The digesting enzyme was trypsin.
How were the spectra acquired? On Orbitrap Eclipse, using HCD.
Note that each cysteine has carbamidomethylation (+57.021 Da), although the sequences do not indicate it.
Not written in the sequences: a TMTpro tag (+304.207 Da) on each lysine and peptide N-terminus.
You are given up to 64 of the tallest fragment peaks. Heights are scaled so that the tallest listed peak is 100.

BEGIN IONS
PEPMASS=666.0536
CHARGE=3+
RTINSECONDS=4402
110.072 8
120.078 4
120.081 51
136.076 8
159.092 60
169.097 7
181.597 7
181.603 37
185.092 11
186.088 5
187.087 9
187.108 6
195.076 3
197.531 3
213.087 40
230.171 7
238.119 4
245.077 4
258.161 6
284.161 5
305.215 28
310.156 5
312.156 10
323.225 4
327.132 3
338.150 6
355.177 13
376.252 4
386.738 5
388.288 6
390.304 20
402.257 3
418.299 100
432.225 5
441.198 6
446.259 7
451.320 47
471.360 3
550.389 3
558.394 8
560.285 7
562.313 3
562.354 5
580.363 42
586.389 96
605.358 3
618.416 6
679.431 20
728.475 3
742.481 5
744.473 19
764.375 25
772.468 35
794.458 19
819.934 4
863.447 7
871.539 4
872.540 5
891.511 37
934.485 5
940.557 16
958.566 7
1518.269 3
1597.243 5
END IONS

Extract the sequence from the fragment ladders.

The precursor ion (m/z 666.0536, charge 3+) has a neutral mass of 1995.139 Da.

y ladder, starting at 19.018 for water plus a proton, read from the C-terminus:
y1 451.320: +432.302 = K(+304.21)
y2 580.363: +129.043 = E
y3 679.431: +99.068 = V
y4 794.458: +115.027 = D
y5 891.511: +97.053 = P
Mass difference, last y ion to MH+: 1104.64 = a gap, not read here

b ions read from the N-terminal end; the starting point is a proton (1.007):
b1 418.299: +417.292 = L/I with the terminal +304.21
b3 586.389: +168.090 = a gap that may be A + P (this step gives no order)
b4 772.468: +186.079 = W
b5 871.539: +99.071 = V
b6 958.566: +87.027 = S

Joining the ladders at b 958.566 and y 891.511: 147.08 = F

What the steps support is L[gap 168.090]WVSFPDVEK; they leave the rest open. L stands for leucine or isoleucine, which have the same mass.

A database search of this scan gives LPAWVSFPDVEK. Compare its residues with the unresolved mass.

The gap of 168.090 is PA, calculated 168.090.
Calculated mass 1995.133 Da; observed 1995.139 Da.

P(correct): 99%
Ions assigned:
120.08	Imm-F
159.09	Imm-W
169.10	internal PA
185.09	internal PD-CO
187.11	internal VS
213.09	internal PD
305.22	cleaved tag
312.16	internal PDV
355.18	internal PAW
390.30	a(1)
418.30	b(1)
441.20	internal PDVE
446.26	y(5)^2
451.32	y(1)
558.39	a(3)
562.35	y(2)-H2O
580.36	y(2)
586.39	b(3)
679.43	y(3)
744.47	a(4)
772.47	b(4)
794.46	y(4)
871.54	b(5)
891.51	y(5)
940.56	b(6)-H2O
958.57	b(6)